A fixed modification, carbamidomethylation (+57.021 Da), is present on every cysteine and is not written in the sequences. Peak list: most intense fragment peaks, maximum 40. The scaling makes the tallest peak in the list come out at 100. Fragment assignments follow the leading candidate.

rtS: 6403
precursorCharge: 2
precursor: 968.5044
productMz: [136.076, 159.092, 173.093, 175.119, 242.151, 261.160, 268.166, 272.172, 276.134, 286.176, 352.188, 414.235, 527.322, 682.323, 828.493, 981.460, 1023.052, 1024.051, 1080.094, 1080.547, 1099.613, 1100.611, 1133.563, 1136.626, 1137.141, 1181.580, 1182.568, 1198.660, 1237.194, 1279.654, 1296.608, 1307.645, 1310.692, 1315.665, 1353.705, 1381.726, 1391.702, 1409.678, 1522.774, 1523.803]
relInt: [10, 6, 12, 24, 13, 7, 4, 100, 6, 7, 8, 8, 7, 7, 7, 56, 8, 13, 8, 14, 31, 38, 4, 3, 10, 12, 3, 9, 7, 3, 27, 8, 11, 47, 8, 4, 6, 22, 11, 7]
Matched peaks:
y1 +R: 175.12
y5: 682.32
y8 +PAM: 981.46
y10 +TV: 1181.58
y11 +N[Deamidated]: 1296.61
y12 +L: 1409.68
y13 +L: 1522.77
b2 +TA: 173.09
b3 +L: 286.18
b4 +Q: 414.24
b5 +L: 527.32
b3-18: 268.17
Imm-Y: 136.08
Imm-W: 159.09
Peptide: TALQLLN[Deamidated]TVPAMSWYAR [very strong]
Modifications: deamidation on N7 | Formula: C88H138N22O25S | Monoisotopic mass: 1934.9924 Da | Intensity explained: 36% | Bond coverage: 9 of 16 | Neutral mass: 1934.994 Da | Order not fixed by the main ion series: T1-A2, T8-V9, P10-M12, S13-A16

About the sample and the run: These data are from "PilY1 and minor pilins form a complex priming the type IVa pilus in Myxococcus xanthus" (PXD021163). This sample is of Myxococcus xanthus DK 1622 origin. The sample: strain: DK1622 derivative. Enzyme used for proteolysis: trypsin. Instrument used: Q Exactive.